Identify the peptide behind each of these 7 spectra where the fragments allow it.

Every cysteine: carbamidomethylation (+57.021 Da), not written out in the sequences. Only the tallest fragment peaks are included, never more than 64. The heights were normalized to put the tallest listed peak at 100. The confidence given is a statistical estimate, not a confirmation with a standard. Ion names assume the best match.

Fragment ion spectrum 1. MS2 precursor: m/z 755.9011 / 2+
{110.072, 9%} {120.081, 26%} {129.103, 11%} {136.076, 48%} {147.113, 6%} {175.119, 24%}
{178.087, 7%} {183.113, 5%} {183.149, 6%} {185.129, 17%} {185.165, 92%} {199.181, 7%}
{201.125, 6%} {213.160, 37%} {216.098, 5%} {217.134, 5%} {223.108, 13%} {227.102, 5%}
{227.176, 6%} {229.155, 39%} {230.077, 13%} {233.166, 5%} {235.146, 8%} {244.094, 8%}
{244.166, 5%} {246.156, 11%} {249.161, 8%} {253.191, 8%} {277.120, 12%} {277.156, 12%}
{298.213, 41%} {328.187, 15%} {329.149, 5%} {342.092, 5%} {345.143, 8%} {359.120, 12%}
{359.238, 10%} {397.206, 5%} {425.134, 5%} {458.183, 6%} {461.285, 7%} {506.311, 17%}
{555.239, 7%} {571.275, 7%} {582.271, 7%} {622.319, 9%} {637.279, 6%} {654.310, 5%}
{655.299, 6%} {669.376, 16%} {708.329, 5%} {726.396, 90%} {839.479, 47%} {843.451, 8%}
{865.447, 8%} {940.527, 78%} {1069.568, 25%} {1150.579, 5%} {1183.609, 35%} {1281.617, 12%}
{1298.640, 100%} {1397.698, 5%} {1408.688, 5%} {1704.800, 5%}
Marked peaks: 175.119 is y1 +R | 246.156 is y2 +A | 359.238 is y3 +L | 506.311 is y4 +F | 669.376 is y5 +Y | 726.396 is y6 +G | 839.479 is y7 +L | 940.527 is y8 +T | 1069.568 is y9 +E | 1183.609 is y10 +N | 1298.640 is y11 +D | 1397.698 is y12 +V | 213.160 is b2 +IV | 328.187 is b3 +D | 571.275 is b5 +NE | 1281.617 is y11-NH3 | 654.310 is b6-H2O | 655.299 is b6-NH3 | 185.165 is a2 | 185.129 is int. LA | 216.098 is int. NE-CO | 230.077 is int. DN | 244.094 is int. NE | 329.149 is int. VDN | 345.143 is int. NET | 359.120 is int. DNE | 120.081 is immonium F | 136.076 is immonium Y
Match: IVDNETLGYFLAR
Reliability: 0.99

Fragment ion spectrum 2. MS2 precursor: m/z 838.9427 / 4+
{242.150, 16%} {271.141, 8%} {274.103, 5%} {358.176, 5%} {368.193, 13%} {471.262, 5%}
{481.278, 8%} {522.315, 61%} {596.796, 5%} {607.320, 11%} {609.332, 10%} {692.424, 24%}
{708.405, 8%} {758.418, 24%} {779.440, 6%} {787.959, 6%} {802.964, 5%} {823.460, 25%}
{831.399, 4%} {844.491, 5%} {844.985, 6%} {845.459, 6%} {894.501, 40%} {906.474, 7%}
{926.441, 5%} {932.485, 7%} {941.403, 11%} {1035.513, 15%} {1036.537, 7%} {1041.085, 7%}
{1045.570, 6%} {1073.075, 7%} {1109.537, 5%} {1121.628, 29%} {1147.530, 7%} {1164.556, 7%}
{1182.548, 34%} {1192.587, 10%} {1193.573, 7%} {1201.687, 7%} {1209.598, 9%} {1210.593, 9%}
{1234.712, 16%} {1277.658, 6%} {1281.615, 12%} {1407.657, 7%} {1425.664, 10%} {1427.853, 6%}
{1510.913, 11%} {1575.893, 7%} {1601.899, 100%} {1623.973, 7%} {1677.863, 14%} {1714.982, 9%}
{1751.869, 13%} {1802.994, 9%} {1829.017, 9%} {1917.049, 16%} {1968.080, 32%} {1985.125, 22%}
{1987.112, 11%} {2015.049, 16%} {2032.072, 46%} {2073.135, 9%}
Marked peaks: 522.315 is y4 | 692.424 is y6 +GI | 823.460 is y7 +M | 894.501 is y8 +A | 1121.628 is y10 +QV | 1234.712 is y11 +L | 1601.899 is y15 | 1714.982 is y16 +L | 1829.017 is y17 +N | 1985.125 is y19 +GV | 242.150 is b2 +LQ | 607.320 is b5 +VEH | 906.474 is b8 +PTT | 1035.513 is b9 +E | 1182.548 is b10 +M[Oxidation] | 1281.615 is b11 +V | 1425.664 is b13 +SG | 1751.869 is b16 +VNL | 1968.080 is y19-NH3 | 1407.657 is b13-H2O | 271.141 is int. GVN | 358.176 is int. SGVN | 368.193 is int. PAAQ | 481.278 is int. PAAQL
Match: LQVEHPTTEM[Oxidation]VSGVNLPAAQLQVAMGIPLHR
Reliability: 0.99

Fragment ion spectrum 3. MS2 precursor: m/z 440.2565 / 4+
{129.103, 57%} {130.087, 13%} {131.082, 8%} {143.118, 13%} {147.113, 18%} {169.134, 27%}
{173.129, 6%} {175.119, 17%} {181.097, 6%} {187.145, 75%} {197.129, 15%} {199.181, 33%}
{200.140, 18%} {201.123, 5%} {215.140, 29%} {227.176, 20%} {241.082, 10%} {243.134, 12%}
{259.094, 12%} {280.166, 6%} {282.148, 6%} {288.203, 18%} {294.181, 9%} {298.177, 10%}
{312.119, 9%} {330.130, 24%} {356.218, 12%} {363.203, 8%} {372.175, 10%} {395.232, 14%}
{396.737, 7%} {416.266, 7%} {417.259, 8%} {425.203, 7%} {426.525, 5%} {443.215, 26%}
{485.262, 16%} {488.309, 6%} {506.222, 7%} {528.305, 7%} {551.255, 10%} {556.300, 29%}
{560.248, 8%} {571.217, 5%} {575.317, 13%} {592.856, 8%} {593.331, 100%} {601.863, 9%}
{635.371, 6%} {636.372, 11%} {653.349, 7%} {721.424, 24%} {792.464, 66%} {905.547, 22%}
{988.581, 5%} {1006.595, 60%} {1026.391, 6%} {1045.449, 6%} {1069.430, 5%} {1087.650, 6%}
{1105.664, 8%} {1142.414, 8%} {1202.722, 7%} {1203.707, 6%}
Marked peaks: 147.113 is y1 +K | 294.181 is y2 +F | 395.232 is y3 +T | 593.331 is y5 +PT | 721.424 is y6 +K | 792.464 is y7 +A | 396.737 is y7 2+ | 905.547 is y8 +I | 1006.595 is y9 +T | 1105.664 is y10 +V | 1202.722 is y11 +P | 601.863 is y11 2+ | 227.176 is b2 +II | 356.218 is b3 +E | 485.262 is b4 +E | 556.300 is b5 +A | 653.349 is b6 +P | 129.103 is y1-H2O | 130.087 is y1-NH3 | 575.317 is y5-H2O | 988.581 is y9-H2O | 1087.650 is y10-H2O | 592.856 is y11-H2O 2+ | 199.181 is a2 | 528.305 is a5 | 169.134 is int. PV-CO | 173.129 is int. VT-CO | 187.145 is int. TI-CO | 197.129 is int. PV | 200.140 is int. AK | 201.123 is int. VT | 215.140 is int. TI | 241.082 is int. EE-H2O | 243.134 is int. IE | 259.094 is int. EE | 280.166 is int. PVT-H2O | 298.177 is int. PVT | 312.119 is int. EEA-H2O | 330.130 is int. EEA | 372.175 is int. IEE | 443.215 is int. IEEA
Match: IIEEAPVTIAKPTTFK
Reliability: 0.99

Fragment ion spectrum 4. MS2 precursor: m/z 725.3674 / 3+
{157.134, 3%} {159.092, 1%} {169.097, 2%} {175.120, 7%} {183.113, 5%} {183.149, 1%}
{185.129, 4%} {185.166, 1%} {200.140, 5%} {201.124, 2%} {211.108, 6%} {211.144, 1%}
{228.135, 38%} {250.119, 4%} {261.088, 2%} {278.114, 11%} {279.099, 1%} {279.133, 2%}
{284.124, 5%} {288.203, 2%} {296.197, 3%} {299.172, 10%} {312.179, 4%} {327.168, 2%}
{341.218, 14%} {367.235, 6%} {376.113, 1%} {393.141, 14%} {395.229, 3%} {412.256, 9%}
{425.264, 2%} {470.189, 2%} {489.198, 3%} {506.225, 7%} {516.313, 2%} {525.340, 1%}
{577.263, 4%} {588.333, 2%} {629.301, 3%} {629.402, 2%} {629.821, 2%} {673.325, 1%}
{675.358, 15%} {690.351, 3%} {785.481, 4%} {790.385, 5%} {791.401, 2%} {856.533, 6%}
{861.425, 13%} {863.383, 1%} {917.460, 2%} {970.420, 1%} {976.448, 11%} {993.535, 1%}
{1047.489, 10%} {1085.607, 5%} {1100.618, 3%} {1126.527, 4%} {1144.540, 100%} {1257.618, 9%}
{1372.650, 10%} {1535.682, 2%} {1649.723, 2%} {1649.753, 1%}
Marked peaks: 175.120 is y1 +R | 312.179 is y2 +H | 425.264 is y3 +L | 588.333 is y4 +Y | 675.358 is y5 +S | 790.385 is y6 +D | 861.425 is y7 +A | 976.448 is y8 +D | 1047.489 is y9 +A | 1144.540 is y10 +P | 1257.618 is y11 +L | 1372.650 is y12 +D | 1649.753 is y14 +NY | 228.135 is b2 +IN | 341.218 is b3 +L | 412.256 is b4 +A | 525.340 is b5 +I | 917.460 is b8 +NYD | 1126.527 is y10-H2O | 211.108 is b2-NH3 | 395.229 is b4-NH3 | 200.140 is a2 | 157.134 is int. LA-CO | 169.097 is int. PA | 183.149 is int. LP-CO | 185.129 is int. LA | 211.144 is int. LP | 250.119 is int. NY-CO | 278.114 is int. NY | 279.099 is int. YD | 284.124 is int. PAD | 299.172 is int. NLA | 393.141 is int. NYD | 470.189 is int. PADAD | 506.225 is int. INYD
Match: INLAINYDLPADADSYLHR
Reliability: 0.99

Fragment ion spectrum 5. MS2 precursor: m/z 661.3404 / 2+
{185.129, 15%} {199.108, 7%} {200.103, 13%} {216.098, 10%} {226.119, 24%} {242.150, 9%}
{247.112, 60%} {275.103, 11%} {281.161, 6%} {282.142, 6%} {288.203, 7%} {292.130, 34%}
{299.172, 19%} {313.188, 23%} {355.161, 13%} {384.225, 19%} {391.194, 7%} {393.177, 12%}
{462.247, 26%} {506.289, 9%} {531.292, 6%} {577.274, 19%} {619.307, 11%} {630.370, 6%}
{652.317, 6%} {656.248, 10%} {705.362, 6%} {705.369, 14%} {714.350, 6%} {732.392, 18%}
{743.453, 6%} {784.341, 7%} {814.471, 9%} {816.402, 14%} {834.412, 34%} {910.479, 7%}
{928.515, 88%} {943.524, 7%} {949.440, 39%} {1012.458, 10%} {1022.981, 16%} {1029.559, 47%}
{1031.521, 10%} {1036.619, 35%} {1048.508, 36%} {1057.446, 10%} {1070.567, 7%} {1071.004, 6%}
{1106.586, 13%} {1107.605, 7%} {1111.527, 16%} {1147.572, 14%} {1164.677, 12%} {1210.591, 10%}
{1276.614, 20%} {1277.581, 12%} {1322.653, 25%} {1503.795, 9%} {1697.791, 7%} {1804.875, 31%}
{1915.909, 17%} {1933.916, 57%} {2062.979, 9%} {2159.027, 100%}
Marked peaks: 531.292 is y4 | 743.453 is y6 +LV | 814.471 is y7 +A | 943.524 is y8 +E | 1106.586 is y9 +Y | 216.098 is b2 +SQ | 1147.572 is b10
Match: SQYEALVEINR
Reliability: 0.80
Close rivals: YQTPVLLDESR with an M+1 precursor, probability 0.10

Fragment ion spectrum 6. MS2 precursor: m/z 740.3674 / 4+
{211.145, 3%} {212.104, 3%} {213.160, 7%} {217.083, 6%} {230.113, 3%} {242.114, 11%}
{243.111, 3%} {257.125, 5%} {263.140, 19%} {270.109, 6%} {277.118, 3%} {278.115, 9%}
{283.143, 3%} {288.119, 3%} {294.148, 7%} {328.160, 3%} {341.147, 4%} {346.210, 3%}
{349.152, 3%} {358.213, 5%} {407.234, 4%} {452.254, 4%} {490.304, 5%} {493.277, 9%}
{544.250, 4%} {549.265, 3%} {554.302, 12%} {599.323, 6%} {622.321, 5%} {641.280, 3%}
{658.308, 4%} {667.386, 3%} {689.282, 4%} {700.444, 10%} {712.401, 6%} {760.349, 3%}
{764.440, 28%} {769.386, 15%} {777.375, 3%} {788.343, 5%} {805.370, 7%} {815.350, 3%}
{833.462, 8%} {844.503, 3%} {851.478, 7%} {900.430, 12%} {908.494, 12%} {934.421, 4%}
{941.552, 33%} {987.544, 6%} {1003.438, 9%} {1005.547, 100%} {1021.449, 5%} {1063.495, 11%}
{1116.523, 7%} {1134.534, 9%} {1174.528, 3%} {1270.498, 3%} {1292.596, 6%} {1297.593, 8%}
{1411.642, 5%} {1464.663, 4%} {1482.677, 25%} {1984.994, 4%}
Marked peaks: 294.148 is y2 +M[Oxidation]K | 407.234 is y3 +I | 554.302 is y4 +F | 667.386 is y5 +I | 764.440 is y6 +P | 851.478 is y7 +S | 908.494 is y8 +G | 1005.547 is y9 +P | 213.160 is b2 +VL | 658.308 is b6 | 805.370 is b7 +F | 934.421 is b8 +E | 1021.449 is b9 +S | 1134.534 is b10 +L | 1297.593 is b11 +Y | 1411.642 is b12 +N | 1482.677 is b13 +A | 490.304 is y4-CH4SO | 700.444 is y6-CH4SO | 833.462 is y7-H2O | 941.552 is y9-CH4SO | 987.544 is y9-H2O | 641.280 is b6-NH3 | 788.343 is b7-NH3 | 1003.438 is b9-H2O | 1116.523 is b10-H2O | 1464.663 is b13-H2O | 777.375 is a7 | 211.145 is int. IP | 212.104 is int. AAS-H2O | 217.083 is int. SE | 230.113 is int. AAS | 242.114 is int. PGS | 257.125 is int. NAA | 270.109 is int. ASE-H2O | 277.118 is int. FE | 278.115 is int. YN | 288.119 is int. ASE | 328.160 is int. NAAA | 349.152 is int. YNA | 358.213 is int. PIF | 452.254 is int. PGSPI | 599.323 is int. PGSPIF
Match: VLSEDNFESLYNAAASEIPGSPIFIM[Oxidation]K
Reliability: 0.99

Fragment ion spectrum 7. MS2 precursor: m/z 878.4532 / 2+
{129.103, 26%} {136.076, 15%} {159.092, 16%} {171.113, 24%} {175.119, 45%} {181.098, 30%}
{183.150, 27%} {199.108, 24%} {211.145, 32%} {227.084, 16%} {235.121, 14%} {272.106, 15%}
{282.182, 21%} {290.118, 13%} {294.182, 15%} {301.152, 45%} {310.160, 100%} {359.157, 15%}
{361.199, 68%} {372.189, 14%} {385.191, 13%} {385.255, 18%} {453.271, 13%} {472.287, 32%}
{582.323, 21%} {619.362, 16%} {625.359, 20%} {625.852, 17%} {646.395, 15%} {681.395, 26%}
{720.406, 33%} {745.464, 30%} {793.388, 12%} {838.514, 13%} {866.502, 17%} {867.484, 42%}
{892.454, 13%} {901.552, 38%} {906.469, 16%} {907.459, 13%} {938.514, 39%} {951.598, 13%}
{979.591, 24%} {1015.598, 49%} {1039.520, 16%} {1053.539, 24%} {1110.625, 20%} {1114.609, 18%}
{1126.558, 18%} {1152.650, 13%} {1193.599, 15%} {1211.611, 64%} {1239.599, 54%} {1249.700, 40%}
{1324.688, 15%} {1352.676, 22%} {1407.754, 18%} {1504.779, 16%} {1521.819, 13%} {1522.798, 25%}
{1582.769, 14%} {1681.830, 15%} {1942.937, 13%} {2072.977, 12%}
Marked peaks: 175.119 is y1 +R | 793.388 is y6 | 892.454 is y7 +V | 1039.520 is y8 +F | 1126.558 is y9 +S | 290.118 is b3 +AMS | 272.106 is b3-H2O | 385.191 is b4-H2O
Match: AMSILNSFVNDIFER
Reliability: 0.80

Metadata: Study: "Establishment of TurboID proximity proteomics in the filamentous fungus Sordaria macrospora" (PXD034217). Derived from Sordaria macrospora. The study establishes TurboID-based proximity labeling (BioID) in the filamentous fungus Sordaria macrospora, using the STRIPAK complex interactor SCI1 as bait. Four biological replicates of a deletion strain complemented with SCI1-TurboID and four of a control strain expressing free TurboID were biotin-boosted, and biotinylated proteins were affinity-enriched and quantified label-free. The sample was digested using trypsin. Run on Q Exactive HF. Charge deconvolution was applied to those fragments whose charge was readable.